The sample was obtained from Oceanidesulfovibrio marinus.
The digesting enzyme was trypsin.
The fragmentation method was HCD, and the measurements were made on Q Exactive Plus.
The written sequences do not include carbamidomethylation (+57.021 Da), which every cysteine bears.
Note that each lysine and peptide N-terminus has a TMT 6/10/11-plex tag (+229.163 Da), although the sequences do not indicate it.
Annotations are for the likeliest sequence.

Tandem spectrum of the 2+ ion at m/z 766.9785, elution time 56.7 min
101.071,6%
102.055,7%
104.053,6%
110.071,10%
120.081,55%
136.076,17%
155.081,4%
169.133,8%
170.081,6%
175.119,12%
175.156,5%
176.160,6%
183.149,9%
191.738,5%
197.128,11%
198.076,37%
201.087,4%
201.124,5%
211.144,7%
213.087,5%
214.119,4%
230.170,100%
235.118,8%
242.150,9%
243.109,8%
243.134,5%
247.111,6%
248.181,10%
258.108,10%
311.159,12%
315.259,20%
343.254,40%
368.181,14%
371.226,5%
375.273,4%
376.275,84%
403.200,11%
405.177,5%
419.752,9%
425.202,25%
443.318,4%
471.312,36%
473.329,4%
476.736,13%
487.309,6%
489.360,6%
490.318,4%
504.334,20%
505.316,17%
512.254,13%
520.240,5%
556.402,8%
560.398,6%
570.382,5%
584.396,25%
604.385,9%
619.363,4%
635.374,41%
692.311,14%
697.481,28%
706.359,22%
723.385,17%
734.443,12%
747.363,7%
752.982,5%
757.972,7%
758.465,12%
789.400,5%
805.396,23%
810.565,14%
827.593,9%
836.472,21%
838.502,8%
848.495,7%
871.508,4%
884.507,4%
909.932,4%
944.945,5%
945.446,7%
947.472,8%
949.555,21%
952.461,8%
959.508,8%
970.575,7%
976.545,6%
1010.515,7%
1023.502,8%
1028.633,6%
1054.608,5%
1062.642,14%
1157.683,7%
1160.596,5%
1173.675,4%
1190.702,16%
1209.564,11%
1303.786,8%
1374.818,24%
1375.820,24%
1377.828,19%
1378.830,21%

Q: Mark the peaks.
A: 376.275 -> y1, 505.316 -> y2, 723.385 -> y3, 836.472 -> y4, 949.555 -> y5, 1062.642 -> y6, 1190.702 -> y7, 343.254 -> b1, 471.312 -> b2, 584.396 -> b3, 697.481 -> b4, 810.565 -> b5, 1028.633 -> b6, 1157.683 -> b7, 487.309 -> y2-H2O, 706.359 -> y3-NH3, 1173.675 -> y7-NH3, 315.259 -> a1, 443.318 -> a2, 556.402 -> a3, 757.972 -> parent-H2O++, 758.465 -> parent-NH3++, 101.071 -> imm(Q), 102.055 -> imm(E), 230.170 -> intact tag

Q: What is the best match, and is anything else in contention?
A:
1. LQLLLW[+31.9898]EK 90%

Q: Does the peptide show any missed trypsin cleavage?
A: None.